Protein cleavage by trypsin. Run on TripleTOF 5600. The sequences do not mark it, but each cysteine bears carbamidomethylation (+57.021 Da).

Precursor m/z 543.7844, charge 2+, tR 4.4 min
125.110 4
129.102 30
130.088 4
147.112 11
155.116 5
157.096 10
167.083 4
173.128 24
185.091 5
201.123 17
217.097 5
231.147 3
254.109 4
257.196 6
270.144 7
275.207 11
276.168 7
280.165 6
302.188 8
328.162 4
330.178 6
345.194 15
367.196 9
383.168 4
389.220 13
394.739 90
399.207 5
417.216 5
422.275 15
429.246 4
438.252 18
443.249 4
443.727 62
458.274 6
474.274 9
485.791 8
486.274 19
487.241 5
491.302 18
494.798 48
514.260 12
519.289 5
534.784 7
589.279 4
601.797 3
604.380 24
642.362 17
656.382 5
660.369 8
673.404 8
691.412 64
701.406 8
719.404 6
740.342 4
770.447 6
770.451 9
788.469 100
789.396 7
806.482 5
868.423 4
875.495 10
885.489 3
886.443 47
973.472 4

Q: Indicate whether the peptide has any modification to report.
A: Yes. Modification list: phosphorylation on S6.

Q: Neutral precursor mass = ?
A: Using (m/z − 1.00728) × 2, the mass is 1085.554 Da.

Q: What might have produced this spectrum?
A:
#1 LSPSLS(+79.97)FKK, secure, 99%

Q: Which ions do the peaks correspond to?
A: 147.11 -> y(1) | 275.21 -> y(2) | 422.28 -> y(3) | 589.28 -> y(4) | 789.40 -> y(6) | 886.44 -> y(7) | 443.73 -> y(7)²⁺ | 973.47 -> y(8) | 487.24 -> y(8)²⁺ | 201.12 -> b(2) | 129.10 -> y(1)-H2O | 130.09 -> y(1)-NH3 | 257.20 -> y(2)-H2O | 491.30 -> y(4)-H3PO4 | 604.38 -> y(5)-H3PO4 | 691.41 -> y(6)-H3PO4 | 788.47 -> y(7)-H3PO4 | 868.42 -> y(7)-H2O | 394.74 -> y(7)-H3PO4²⁺ | 875.50 -> y(8)-H3PO4 | 438.25 -> y(8)-H3PO4²⁺ | 280.17 -> b(3)-H2O | 367.20 -> b(4)-H2O | 173.13 -> a(2) | 494.80 -> parent-H3PO4²⁺ | 534.78 -> parent-H2O²⁺ | 157.10 -> internal-SP-CO | 167.08 -> internal-SP-H2O | 185.09 -> internal-SP | 276.17 -> internal-FK | 740.34 -> internal-PSLS(+79.97)FK